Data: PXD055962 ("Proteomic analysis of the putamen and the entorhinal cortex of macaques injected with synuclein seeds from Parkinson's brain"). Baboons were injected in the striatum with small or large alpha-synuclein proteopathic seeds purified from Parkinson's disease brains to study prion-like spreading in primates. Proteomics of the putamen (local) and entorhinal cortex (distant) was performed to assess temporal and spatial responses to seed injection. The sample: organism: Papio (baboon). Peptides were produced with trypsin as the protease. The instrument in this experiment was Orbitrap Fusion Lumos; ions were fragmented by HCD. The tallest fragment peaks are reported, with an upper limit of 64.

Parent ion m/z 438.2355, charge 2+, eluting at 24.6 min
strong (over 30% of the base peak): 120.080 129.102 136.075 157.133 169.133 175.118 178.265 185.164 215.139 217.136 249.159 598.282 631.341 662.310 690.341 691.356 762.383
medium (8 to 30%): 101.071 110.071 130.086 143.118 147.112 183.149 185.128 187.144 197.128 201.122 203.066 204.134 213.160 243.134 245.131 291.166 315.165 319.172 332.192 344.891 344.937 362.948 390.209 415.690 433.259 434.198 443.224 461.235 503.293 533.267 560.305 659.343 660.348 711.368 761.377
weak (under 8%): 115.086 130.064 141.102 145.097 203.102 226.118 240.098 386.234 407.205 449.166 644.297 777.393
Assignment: LMAVEQGK - 99%
PTMs: none
Molecular formula: C37H66N10O12S
Calculated monoisotopic mass: 874.4582 Da
Mass error: -2.0 ppm
Explained intensity: 27%
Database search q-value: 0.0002
Protein match: N-terminal EF-hand calcium-binding protein 2 (NECAB2, A0A2I3LJM5)
Identified fragments: {"631.341": "y6", "217.136": "a2", "129.102": "y1-H2O", "762.383": "y7", "147.112": "y1", "560.305": "y5", "245.131": "b2", "461.235": "y4", "332.192": "y3", "204.134": "y2", "130.086": "y1-NH3", "315.165": "y3-NH3", "101.071": "imm(Q)", "443.224": "y4-H2O"}